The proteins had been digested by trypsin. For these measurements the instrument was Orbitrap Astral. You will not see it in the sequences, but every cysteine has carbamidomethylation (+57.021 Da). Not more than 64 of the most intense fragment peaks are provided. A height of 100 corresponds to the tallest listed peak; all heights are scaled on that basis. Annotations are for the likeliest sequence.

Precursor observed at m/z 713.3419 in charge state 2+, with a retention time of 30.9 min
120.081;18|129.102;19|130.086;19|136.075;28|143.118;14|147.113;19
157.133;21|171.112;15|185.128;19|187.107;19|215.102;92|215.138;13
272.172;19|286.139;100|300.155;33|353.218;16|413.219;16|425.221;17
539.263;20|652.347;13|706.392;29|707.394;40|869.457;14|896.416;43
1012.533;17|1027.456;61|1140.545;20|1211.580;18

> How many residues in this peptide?
Residues: 12.

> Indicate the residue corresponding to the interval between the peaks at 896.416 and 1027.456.
It works out to 131.040, which fits methionine (M) (residue mass 131.040).

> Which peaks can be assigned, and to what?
{"y1": 147.11, "y3": 425.22, "y4": 539.26, "y5": 652.35, "y7": 896.42, "y8": 1027.46, "y9": 1140.55, "y10": 1211.58, "b2": 215.10, "b3": 286.14, "y1-H2O": 129.10, "y1-NH3": 130.09, "a2": 187.11, "internal AL-CO": 157.13, "internal AL": 185.13, "internal DAL": 300.16, "F immonium": 120.08}

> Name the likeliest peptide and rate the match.
VDALMDEINFMK (confidence 99%)